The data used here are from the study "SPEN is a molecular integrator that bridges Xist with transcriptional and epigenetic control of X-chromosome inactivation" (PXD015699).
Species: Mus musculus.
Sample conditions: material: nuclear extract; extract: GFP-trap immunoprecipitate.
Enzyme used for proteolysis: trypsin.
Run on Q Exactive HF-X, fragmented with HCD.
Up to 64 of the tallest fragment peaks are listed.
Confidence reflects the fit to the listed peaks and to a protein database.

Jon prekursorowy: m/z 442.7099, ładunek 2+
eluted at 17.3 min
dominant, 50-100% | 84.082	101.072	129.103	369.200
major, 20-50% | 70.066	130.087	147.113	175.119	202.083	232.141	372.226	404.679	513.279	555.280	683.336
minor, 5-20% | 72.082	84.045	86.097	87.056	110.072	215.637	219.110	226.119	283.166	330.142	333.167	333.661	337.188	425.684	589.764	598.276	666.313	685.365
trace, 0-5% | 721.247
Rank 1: SNQWHGR (99%)
Bond coverage: 5 of 6
Protein: RNA guanine-N7 methyltransferase activating subunit (Ramac, Q9CQY2)
Residues: 79-85
Residues the ladder does not order: S1-N2
What each peak is:
84.045 → Q-NH3 immonium
87.056 → N immonium
101.072 → Q immonium
110.072 → H immonium
175.119 → y1
202.083 → b2
232.141 → y2
330.142 → b3
333.661 → y5-NH3²⁺
369.200 → y3
555.280 → y4
666.313 → y5-NH3
683.336 → y5